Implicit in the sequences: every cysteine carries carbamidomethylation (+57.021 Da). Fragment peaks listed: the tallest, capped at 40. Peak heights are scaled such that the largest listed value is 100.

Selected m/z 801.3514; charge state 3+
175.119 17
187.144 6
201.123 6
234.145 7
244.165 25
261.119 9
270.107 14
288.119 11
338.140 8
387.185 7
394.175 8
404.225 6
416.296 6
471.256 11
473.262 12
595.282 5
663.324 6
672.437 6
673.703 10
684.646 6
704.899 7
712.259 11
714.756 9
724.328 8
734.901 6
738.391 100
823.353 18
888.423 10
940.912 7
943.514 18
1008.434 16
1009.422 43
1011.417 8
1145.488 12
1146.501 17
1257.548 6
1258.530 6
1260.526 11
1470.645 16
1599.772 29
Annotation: y1 = 175.12 | b3-H2O = 270.11 | b3 = 288.12 | b4 = 387.19 | y4 = 404.23 | b6 = 595.28 | y6 = 663.32 | b7 = 724.33 | y7 = 823.35 | y9 = 1008.43 | y10 = 1145.49 | b12 = 1257.55 | y11 = 1260.53
Best hit: ASEVAHEATM[Oxidation]VN[Deamidated]HGQCCVAGTR
ID confidence: 75%
Competing matches: ASEVAHEATM[Oxidation]VNHGQCCVAGTR selected as M+1, probability 20%
Neutral mass: 2401.032 Da

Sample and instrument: Source organism: Schistosoma mansoni. The sample: material: male posterior third (back end); time: adult, 45 days after mouse infection; sex: male. Digestion: trypsin.